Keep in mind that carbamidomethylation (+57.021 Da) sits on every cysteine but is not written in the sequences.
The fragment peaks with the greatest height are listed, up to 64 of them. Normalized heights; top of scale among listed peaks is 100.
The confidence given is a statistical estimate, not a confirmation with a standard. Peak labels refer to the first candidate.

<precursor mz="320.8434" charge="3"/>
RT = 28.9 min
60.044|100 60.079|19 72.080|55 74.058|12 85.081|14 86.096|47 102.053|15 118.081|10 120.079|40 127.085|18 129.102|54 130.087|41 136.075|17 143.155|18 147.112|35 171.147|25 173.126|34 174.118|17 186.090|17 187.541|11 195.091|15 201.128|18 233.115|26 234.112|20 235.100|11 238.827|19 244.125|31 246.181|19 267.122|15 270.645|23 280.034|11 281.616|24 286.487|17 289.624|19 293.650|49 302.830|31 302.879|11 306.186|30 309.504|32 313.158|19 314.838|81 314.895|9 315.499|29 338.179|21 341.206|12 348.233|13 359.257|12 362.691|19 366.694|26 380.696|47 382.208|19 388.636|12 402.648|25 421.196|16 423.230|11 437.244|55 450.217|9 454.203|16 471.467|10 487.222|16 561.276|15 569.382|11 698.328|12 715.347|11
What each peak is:
- y_1 +K, 147.112
- y_2 +V, 246.181
- y_3++ +T, 174.118
- y_6++ +HEF, 380.696
- y_7++ +I, 437.244
- b_3 +SIH, 338.179
- b_4++ +E, 234.112
- b_6 +FT, 715.347
- y_1-H2O, 129.102
- y_1-NH3, 130.087
- a_1, 60.044
- a_2, 173.126
- precursor-H2O+++, 314.838
- imm V, 72.080
- imm T, 74.058
- imm L/I, 86.096
- imm E, 102.053
- imm F, 120.079
Possible identities:
* SIHEFTVK	0.99
Elemental formula: C44H69N11O13; Error: +0.8 ppm; Explained intensity: 46%; Bond coverage: 7 of 7; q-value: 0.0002; Order not shown by the fragments: none

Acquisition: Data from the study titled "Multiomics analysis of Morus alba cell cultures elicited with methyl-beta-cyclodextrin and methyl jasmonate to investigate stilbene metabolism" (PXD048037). Taxon: Morus alba. Sample conditions: material: suspension culture cells; extract: total protein, phenol extraction, tryptic digest. Proteolysis: trypsin. Instrument = 6550 iFunnel Q-TOF LC/MS; fragmentation = CID.